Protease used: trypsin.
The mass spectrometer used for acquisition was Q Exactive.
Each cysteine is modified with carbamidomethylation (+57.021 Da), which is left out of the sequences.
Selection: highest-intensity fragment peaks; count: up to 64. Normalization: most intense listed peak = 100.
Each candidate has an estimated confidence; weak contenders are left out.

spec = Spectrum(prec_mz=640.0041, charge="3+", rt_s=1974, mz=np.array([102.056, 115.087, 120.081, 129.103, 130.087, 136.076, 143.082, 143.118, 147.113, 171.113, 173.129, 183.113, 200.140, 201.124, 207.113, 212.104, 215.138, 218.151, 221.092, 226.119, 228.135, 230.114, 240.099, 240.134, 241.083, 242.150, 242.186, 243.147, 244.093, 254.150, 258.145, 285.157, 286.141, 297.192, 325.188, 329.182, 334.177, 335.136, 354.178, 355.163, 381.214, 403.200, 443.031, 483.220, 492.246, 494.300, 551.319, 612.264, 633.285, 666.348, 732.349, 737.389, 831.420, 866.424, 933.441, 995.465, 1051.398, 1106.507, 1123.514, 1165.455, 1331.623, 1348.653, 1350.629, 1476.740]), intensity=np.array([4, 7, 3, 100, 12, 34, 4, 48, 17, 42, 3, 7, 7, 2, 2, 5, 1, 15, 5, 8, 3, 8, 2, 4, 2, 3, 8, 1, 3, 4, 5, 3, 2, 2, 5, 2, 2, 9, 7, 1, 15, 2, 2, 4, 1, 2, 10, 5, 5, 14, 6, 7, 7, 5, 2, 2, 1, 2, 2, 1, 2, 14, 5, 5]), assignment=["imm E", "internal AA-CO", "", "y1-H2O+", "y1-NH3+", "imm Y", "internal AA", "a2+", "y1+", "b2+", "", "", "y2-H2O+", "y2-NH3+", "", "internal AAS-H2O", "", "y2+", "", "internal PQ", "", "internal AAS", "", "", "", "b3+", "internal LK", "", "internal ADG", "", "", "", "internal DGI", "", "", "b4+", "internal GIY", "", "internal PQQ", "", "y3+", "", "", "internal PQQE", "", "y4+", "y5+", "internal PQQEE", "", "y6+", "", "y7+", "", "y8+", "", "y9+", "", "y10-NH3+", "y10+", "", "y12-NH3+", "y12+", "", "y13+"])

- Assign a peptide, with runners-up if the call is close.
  {"VAASLKPQQEEADGIYAK": "99%"}
Looks chimeric with: YGNIVVDENQK (2+, m/z 639.82): b2+ 221.092, b3+ 335.136, y5+ 633.285, y6+ 732.349, y7+ 831.420